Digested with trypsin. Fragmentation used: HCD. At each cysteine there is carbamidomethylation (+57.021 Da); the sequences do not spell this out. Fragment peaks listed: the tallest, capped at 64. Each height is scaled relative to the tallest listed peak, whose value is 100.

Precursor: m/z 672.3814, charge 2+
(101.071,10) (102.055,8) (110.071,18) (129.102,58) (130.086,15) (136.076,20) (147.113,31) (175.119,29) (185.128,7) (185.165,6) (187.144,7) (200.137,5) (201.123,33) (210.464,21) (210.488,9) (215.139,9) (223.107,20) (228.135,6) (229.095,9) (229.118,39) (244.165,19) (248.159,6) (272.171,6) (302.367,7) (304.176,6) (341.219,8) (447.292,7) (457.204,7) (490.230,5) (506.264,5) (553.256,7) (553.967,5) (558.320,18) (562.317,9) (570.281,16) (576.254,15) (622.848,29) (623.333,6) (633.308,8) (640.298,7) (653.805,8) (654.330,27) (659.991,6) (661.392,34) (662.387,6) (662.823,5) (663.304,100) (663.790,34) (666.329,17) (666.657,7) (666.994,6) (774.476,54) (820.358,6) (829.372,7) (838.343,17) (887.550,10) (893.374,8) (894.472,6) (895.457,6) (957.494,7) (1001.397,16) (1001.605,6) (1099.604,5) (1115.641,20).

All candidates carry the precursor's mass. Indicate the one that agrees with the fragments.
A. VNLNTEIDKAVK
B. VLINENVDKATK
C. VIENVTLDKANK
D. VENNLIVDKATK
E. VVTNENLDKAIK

The answer is D.

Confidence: 99%
Labelled peaks:
147.113,y1
248.159,y2
447.292,y4
562.317,y5
661.392,y6
774.476,y7
887.550,y8
1001.605,y9
1115.641,y10
558.320,y10++
622.848,y11++
229.118,b2
457.204,b4
570.281,b5
129.102,y1-H2O
130.086,y1-NH3
553.256,b5-NH3
201.123,a2
341.219,internal NLI
102.055,Imm-E